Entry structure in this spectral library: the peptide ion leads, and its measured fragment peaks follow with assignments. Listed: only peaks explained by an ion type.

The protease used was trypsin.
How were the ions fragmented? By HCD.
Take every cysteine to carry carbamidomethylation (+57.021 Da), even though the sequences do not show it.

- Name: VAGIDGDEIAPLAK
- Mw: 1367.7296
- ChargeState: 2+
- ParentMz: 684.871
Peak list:
102.06 = 0.162 [imm. E]; 129.10 = 0.827 [y1-H2O]; 130.09 = 0.128 [y1-NH3]; 143.12 = 1.000 [a2]; 147.11 = 0.200 [y1]; 171.11 = 0.766 [b2]; 200.14 = 0.117 [a3]; 201.12 = 0.118 [y2-NH3]; 218.15 = 0.358 [y2]; 228.13 = 0.481 [b3];
282.18 = 0.314 [internal IAP]; 286.14 = 0.077 [internal GID]; 288.08 = 0.080 [internal DGD]; 313.22 = 0.117 [y3-H2O]; 331.23 = 0.083 [y3]; 357.17 = 0.064 [internal AGID]; 428.29 = 0.654 [y4]; 499.32 = 0.182 [y5]; 612.41 = 0.059 [y6]
Est. probability: 0.99